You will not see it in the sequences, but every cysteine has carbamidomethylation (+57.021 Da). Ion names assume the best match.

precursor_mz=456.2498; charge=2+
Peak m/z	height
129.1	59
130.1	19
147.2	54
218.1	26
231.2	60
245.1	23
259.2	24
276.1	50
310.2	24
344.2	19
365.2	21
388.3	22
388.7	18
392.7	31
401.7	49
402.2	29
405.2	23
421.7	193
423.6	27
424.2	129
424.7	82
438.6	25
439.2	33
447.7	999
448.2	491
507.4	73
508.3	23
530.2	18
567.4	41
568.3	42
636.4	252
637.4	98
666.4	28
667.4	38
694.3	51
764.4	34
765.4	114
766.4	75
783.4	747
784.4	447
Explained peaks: 147.2: y1, 218.1: y2, 365.2: y3, 507.4: y5, 636.4: y6, 783.4: y7, 276.1: b2, 405.2: b3, 694.3: b6, 765.4: b7, 129.1: y1-H2O, 259.2: b2-NH3, 388.3: b3-NH3, 530.2: b5-NH3, 666.4: a6, 447.7: precursor-H2O^2+, 448.2: precursor-NH3^2+, 508.3: y5 iso1, 637.4: y6 iso1, 784.4: y7 iso1
Call: KFEAAFAK
Reliability: secure
PTMs: none | Molecular formula: C44H66N10O11 | Explained intensity: 79% | Bond coverage: 6 of 7 | Protein match: Adenosylhomocysteinase (AB1Y20_009374, A0AB34K0J3) | Order not shown by the fragments: none

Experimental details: Sample source (organism): Prymnesium parvum. Recorded for this sample: strain: 12B1; material: lyophilized cell pellet; extract: tryptic peptides (urea/SDS lysate). Peptides were produced with trypsin as the protease. MS instrument: Orbitrap Fusion | fragmentation: CID. Low-resolution MS/MS; allow 0.5 m/z on fragment masses.